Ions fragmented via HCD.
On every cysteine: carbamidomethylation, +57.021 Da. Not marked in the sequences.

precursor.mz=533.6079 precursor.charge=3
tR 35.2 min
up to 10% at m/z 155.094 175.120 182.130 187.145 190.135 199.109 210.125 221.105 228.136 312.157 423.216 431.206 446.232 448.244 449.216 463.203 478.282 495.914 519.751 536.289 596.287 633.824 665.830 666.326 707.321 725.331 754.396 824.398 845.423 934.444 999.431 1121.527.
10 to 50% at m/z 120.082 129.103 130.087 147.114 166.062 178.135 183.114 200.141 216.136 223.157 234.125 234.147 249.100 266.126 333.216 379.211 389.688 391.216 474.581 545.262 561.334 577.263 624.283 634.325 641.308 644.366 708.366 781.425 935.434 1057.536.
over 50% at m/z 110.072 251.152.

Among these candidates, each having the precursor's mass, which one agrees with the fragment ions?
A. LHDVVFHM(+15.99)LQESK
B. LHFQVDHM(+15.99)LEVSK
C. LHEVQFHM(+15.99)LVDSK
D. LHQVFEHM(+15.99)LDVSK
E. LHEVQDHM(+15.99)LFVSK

Option D: LHQVFEHM(+15.99)LDVSK.

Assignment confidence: 0.99
Peak assignments:
251.152: b2
110.072: imm(H)
129.103: y1-H2O
234.147: y2
333.216: y3
644.366: y6-CH4SO
223.157: a2
147.114: y1
130.087: y1-NH3
379.211: b3
120.082: imm(F)
561.334: y5
266.126: int(HQ)
200.141: int(QV-CO)
216.136: y2-H2O
708.366: y6
391.216: y7-CH4SO++
1057.536: y9-CH4SO
781.425: y7-CH4SO
495.914: y12+++
448.244: y4
666.326: y11-NH3++
446.232: b7++
754.396: b6
845.423: y7
423.216: y7++
478.282: b4
228.136: int(QV)
1121.527: y9
519.751: b8++
665.830: y11-H2O++